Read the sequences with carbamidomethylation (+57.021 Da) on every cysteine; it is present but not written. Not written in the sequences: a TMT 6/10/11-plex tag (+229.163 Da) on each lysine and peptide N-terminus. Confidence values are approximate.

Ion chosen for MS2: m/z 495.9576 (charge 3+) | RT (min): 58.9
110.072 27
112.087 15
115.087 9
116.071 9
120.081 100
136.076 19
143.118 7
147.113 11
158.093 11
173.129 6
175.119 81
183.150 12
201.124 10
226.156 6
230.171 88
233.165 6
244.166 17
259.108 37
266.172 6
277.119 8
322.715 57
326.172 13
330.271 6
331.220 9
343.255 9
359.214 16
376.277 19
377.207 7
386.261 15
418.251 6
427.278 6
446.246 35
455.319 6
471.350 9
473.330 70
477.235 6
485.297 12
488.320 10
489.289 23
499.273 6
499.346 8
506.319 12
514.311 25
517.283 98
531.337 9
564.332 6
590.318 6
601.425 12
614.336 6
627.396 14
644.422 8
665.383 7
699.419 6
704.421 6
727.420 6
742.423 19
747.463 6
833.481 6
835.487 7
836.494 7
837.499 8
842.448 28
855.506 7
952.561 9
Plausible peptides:
1) ESAPLDLSLRR 0.99
Calculated monoisotopic mass: 1484.8514 Da | Precursor error: -0.3 ppm | Backbone bonds with an ion: 9 of 10 | Neutral mass: 1484.851 Da | Stretches of unproven order: S8-L9
What each peak is: [(175.12, "y1"), (331.22, "y2"), (531.34, "y4"), (266.17, "y4++"), (644.42, "y5"), (322.72, "y5++"), (485.30, "y8++"), (564.33, "y10++"), (359.21, "b1"), (446.25, "b2"), (517.28, "b3"), (614.34, "b4"), (727.42, "b5"), (842.45, "b6"), (158.09, "y1-NH3"), (427.28, "y3-NH3"), (514.31, "y4-NH3"), (627.40, "y5-NH3"), (742.42, "y6-NH3"), (855.51, "y7-NH3"), (952.56, "y8-NH3"), (499.27, "b3-H2O"), (418.25, "a2"), (489.29, "a3"), (173.13, "int(LS-CO)"), (201.12, "int(LS)"), (326.17, "int(PLD)"), (112.09, "imm. R-NH3"), (230.17, "intact tag")]

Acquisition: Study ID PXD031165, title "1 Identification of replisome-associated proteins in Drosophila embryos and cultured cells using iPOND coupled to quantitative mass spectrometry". The biological source of the sample is Drosophila melanogaster. The sample: extract: iPOND streptavidin pull-down of EdU-labelled nascent chromatin; multiplexed conditions: EdU pulse and thymidine chase replicates. Proteolysis: trypsin. Ions fragmented via HCD.